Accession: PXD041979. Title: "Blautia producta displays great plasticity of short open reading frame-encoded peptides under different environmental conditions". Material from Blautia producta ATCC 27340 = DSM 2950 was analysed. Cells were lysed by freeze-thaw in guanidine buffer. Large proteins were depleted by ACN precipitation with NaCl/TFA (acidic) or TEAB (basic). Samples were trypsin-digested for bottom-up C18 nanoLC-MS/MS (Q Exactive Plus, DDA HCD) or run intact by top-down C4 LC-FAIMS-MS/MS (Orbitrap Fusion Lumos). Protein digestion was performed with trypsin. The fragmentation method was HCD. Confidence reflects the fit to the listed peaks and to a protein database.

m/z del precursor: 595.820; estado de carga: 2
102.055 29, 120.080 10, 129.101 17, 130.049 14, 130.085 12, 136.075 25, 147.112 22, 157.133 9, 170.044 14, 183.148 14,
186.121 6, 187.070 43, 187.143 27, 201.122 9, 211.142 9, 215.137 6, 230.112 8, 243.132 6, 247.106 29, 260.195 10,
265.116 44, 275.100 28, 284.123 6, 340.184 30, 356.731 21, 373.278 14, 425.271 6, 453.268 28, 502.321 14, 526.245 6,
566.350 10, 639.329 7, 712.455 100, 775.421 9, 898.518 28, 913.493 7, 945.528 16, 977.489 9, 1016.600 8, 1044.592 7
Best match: EYGQ[Deamidated]PIEILK
Confidence: 98%
Calculated mass: 1189.6231 Da; Bonds covered: 6 of 9; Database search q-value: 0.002; Observed mass: 1189.625 Da
Ions assigned:
102.055 29 a1, 120.080 10 unassigned, 129.101 17 y1-H2O, 130.049 14 unassigned, 130.085 12 y1-NH3, 136.075 25 imm Y, 147.112 22 y1, 157.133 9 unassigned, 170.044 14 unassigned, 183.148 14 internal-PI-CO,
186.121 6 unassigned, 187.070 43 internal-GQ[Deamidated], 187.143 27 unassigned, 201.122 9 unassigned, 211.142 9 internal-PI, 215.137 6 internal-IE-CO, 230.112 8 unassigned, 243.132 6 internal-IE, 247.106 29 unassigned, 260.195 10 y2,
265.116 44 a2, 275.100 28 b2-H2O, 284.123 6 internal-GQ[Deamidated]P, 340.184 30 internal-Q[Deamidated]PI, 356.731 21 y6²⁺, 373.278 14 y3, 425.271 6 unassigned, 453.268 28 internal-PIEI, 502.321 14 y4, 526.245 6 unassigned,
566.350 10 internal-PIEIL, 639.329 7 unassigned, 712.455 100 y6, 775.421 9 unassigned, 898.518 28 y8, 913.493 7 unassigned, 945.528 16 unassigned, 977.489 9 unassigned, 1016.600 8 unassigned, 1044.592 7 unassigned